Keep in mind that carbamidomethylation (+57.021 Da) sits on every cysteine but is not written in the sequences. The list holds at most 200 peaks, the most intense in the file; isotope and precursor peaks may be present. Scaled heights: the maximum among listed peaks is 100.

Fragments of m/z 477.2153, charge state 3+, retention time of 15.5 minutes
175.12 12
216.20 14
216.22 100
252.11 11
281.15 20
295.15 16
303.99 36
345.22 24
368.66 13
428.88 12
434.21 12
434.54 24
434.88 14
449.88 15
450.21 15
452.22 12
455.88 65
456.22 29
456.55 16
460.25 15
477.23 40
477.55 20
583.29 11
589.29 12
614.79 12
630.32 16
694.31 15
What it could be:
1) HNISHM[+15.9949]SM[+15.9949]DVAR 99%
Elemental formula: C56H92N20O20S2
Monoisotopic mass: 1428.6238 Da
Precursor mass error: +0.2 ppm
Intensity explained: 44%
Backbone bonds with an ion: 7 of 11
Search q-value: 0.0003
Protein match: WD repeat and FYVE domain-containing protein 1 (WDFY1, Q2KIY3)
Organism: Bos taurus
Observed mass: 1428.624 Da
Order taken from the database: H1-N2, I3-S4, S7-M8, V10-A11
Peak annotations: precursor-CH4SO+++ at 455.88; precursor-CH4SO+++ isotope at 456.22; y3 at 345.22; b5++ at 295.15; y6-CH4SO at 630.32; precursor-CH4SO+++ 2nd isotope at 456.55; y4 at 460.25; y6 at 694.31; b6++ at 368.66; y1 at 175.12; b5 at 589.29; b4-H2O at 434.21; b4 at 452.22; b2 at 252.11

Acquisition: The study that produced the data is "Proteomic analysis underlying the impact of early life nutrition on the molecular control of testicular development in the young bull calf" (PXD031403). Material from Bos taurus was analysed. Recorded for this sample: material: testes parenchyma. The sample was digested using trypsin. Spectra were recorded on Q Exactive using HCD fragmentation.